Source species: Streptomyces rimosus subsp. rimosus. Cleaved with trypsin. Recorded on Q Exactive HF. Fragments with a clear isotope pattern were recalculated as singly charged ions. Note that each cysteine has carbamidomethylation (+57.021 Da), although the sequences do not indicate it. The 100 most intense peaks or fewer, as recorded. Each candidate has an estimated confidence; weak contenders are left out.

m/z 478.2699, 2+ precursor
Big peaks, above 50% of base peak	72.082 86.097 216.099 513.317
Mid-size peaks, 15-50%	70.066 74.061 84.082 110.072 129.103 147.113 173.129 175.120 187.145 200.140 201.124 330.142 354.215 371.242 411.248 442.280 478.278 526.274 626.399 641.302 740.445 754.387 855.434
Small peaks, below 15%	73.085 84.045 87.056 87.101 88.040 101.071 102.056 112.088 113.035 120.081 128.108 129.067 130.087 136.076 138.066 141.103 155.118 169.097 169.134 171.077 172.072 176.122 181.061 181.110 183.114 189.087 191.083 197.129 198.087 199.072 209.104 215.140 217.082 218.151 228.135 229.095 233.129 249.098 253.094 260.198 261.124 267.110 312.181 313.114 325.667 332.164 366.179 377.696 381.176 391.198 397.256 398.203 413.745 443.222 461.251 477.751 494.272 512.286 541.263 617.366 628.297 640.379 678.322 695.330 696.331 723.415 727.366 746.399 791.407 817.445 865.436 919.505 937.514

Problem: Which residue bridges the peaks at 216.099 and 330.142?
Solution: The gap comes to 114.043. The residue that fits is asparagine (N), residue mass 114.043.

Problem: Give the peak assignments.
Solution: 513.317 y5; 72.082 imm(V); 86.097 imm(L/I); 216.099 b2; 175.120 y1; 74.061 a1; 740.445 y7; 200.140 NI-CO internal; 442.280 y4; 70.066 imm(P); 330.142 b3; 626.399 y6; 354.215 y3-NH3; 371.242 y3; 87.056 imm(N); 199.072 b2-NH3; 228.135 NI internal; 313.114 b3-NH3; 229.095 NN internal; 197.129 PV internal; 112.088 imm(R-NH3); 87.101 imm(L/I) isotope; 141.103 AP-CO internal; 169.134 PV-CO internal; 169.097 AP internal; 198.087 b2-H2O; 176.122 y1 isotope; 443.222 b4; 723.415 y7-NH3; 73.085 imm(V) isotope

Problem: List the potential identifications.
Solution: TNNIAAPVR, probability 99%